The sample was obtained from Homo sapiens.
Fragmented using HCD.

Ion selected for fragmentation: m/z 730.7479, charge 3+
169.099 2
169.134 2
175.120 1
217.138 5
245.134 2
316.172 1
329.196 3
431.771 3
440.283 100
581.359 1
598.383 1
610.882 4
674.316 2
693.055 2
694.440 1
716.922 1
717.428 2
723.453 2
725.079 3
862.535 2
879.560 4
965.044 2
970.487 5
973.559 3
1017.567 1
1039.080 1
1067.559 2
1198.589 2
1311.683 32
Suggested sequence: IMAATNRPDIIDPAILRPGR
Chance of being right: 90%
Close rivals: -
PTMs: none
Elemental formula: C95H164N30O27S
Error: +5.3 ppm
Explained intensity: 94%
Species: Homo sapiens
Residues the ladder does not order: A4-R7, P8-D9, I10-D12, P13-I15, L16-R17, P18-G19
Peak identities: 169.099: internal PA, 175.120: y1, 217.138: a2, 245.134: b2, 316.172: b3, 329.196: y3, 431.771: y8-NH3++, 440.283: y8++, 581.359: y5-NH3, 598.383: y5, 610.882: y11++, 693.055: y19+++, 694.440: y6-NH3, 716.922: y13++, 717.428: y13++ M+1, 725.079: precursor-NH3+++, 862.535: y8-NH3, 879.560: y8, 965.044: y18-NH3++, 970.487: b9, 973.559: y18++, 1039.080: y19++, 1311.683: b12